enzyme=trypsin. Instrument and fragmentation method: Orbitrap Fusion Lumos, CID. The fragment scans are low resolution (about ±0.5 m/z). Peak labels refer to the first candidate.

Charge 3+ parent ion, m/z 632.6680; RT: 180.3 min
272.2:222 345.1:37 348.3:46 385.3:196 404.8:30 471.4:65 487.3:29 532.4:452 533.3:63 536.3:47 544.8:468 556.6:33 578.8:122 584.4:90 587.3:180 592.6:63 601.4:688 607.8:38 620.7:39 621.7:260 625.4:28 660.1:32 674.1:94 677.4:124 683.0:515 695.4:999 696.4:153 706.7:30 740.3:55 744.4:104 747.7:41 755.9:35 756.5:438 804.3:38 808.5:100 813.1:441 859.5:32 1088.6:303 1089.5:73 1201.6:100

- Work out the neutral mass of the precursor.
  1894.982 Da, found by subtracting 1.00728 from the m/z and multiplying the difference by 3.

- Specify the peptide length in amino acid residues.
  The peptide is 13 residues long.

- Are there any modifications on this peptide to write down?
  Yes - a TMT 6/10/11-plex tag on the N-terminus and carbamidomethylation on C4.

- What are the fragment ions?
  272.2 is y2 +PR; 385.3 is y3 +I; 532.4 is y4 +F; 695.4 is y5 +Y; 348.3 is y5^2; 808.5 is y6 +I; 404.8 is y6^2; 471.4 is b2 +(tmt)-IQ; 584.4 is b3 +L; 744.4 is b4 +C(cam); 859.5 is b5 +D; 487.3 is b6^2 +N; 1088.6 is b7 +D; 544.8 is b7^2; 1201.6 is b8 +I; 601.4 is b8^2; 683.0 is b9^2 +Y; 756.5 is b10^2 +F; 813.1 is b11^2 +I; 677.4 is y5-H2O; 674.1 is b9-H2O^2; 556.6 is a3; 533.3 is y4 isotope; 696.4 is y5 isotope; 1089.5 is b7 isotope

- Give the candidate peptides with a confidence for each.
  1. (tmt)-IQLC(cam)DNDIYFIPR	0.99